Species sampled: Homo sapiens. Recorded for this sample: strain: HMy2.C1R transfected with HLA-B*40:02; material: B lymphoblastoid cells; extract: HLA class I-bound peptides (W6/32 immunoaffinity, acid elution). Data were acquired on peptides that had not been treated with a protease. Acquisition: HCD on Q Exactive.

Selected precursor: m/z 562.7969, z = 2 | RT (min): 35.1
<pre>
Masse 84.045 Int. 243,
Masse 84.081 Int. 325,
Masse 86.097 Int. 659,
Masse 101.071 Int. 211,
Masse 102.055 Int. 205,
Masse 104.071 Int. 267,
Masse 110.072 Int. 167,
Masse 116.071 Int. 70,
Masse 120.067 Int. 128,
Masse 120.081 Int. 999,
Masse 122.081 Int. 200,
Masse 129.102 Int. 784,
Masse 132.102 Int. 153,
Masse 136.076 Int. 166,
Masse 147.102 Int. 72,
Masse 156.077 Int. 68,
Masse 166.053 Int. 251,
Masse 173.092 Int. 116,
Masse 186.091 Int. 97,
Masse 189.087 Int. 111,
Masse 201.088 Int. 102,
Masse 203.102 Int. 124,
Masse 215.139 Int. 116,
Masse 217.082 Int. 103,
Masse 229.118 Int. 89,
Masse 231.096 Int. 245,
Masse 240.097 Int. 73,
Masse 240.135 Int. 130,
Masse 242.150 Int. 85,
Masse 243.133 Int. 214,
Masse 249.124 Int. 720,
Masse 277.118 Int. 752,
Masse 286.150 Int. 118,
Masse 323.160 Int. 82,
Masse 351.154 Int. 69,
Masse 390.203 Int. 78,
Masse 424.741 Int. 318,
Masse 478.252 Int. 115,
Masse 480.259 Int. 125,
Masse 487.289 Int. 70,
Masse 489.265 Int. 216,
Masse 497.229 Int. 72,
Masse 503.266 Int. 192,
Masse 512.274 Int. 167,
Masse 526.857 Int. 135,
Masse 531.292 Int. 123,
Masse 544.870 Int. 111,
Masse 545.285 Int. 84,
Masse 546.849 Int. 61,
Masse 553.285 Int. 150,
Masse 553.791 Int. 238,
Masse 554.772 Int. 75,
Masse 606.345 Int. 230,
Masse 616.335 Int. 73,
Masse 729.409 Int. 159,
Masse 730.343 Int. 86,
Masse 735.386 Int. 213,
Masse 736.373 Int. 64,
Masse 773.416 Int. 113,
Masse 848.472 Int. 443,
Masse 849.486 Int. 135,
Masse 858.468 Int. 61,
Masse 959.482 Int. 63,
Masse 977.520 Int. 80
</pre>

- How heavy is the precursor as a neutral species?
  A neutral mass of 1123.579 Da follows from (m/z − 1.00728) × 2.

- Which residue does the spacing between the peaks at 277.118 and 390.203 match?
  The separation is 113.085, consistent with leucine or isoleucine (L/I) at residue mass 113.084.

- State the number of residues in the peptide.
  Peptide length = 9 residues.

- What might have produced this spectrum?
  {"FELEKKTET": 0.99}

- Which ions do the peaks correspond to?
  imm. E-H2O at 84.05 | imm. K-NH3 at 84.08 | imm. L/I at 86.10 | y1-H2O at 102.06 | y1 at 120.07 | imm. F at 120.08 | internal-EL-CO at 215.14 | y2-H2O at 231.10 | internal-EL at 243.13 | a2 at 249.12 | b2 at 277.12 | b3 at 390.20 | y7^2 at 424.74 | y4 at 478.25 | y8-H2O^2 at 480.26 | internal-EKKT at 487.29 | y8^2 at 489.27 | b8^2 at 503.27 | prec-H2O^2 at 553.79 | y5 at 606.35 | y6 at 735.39 | y7 at 848.47 | b7-H2O at 858.47 | y8 at 977.52

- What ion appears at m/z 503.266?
  The ion observed at m/z 503.266 is b8^2. It represents the first 8 residues (FELEKKTE), charge 2+.

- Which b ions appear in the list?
  b2, b3 and b8.